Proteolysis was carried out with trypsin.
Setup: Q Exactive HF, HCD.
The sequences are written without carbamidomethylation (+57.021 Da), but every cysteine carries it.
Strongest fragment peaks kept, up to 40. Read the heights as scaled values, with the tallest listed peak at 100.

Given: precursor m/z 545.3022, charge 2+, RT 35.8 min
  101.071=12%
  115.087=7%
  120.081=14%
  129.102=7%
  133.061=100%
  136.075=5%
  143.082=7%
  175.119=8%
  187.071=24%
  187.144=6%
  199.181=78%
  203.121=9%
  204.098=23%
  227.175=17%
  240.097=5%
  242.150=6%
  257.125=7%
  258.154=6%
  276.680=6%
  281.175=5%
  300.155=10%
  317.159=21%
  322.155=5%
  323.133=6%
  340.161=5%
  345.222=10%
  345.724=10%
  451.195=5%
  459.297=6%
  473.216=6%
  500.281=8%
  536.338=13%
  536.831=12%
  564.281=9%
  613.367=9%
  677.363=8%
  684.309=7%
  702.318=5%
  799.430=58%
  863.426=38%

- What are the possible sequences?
  LIGEIIEM(ox)R
Conf.: almost certain

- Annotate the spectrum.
  175.119 is y1, 199.181 is a2, 227.175 is b2, 258.154 is y2-CH4SO, 300.155 is internal IGE, 322.155 is y2, 451.195 is y3, 500.281 is y4-CH4SO, 564.281 is y4, 613.367 is y5-CH4SO, 677.363 is y5, 799.430 is y7-CH4SO, 863.426 is y7